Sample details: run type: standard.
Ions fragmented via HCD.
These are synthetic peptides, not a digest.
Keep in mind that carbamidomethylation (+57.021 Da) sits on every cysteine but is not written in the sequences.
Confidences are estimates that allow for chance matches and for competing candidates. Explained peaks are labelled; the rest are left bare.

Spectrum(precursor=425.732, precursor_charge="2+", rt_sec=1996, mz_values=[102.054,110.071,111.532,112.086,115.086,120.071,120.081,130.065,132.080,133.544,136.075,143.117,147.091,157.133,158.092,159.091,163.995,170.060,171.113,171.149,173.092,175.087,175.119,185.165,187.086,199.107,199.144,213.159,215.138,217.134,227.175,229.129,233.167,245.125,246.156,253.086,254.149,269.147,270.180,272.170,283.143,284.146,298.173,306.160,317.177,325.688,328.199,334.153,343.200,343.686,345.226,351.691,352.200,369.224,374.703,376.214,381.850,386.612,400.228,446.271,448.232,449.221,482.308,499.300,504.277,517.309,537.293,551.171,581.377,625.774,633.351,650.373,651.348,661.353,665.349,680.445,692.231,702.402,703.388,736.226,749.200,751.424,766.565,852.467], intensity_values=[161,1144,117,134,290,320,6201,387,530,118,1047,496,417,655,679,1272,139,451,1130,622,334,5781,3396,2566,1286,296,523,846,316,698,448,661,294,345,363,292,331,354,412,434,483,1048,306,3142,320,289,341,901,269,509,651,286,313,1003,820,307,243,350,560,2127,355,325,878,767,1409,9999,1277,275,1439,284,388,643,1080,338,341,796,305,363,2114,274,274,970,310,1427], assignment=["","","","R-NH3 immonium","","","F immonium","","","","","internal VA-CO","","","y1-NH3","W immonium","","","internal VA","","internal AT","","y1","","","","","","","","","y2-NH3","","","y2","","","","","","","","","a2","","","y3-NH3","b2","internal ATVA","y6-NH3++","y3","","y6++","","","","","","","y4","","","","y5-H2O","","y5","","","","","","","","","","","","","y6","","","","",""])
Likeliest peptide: FWATVAR - 99%
Modifications: none
Chemical formula: C41H59N11O9
Calculated mass: 849.4497 Da
Share of listed intensity explained: 46%
Neutral mass: 849.449 Da
Order not shown by the fragments: none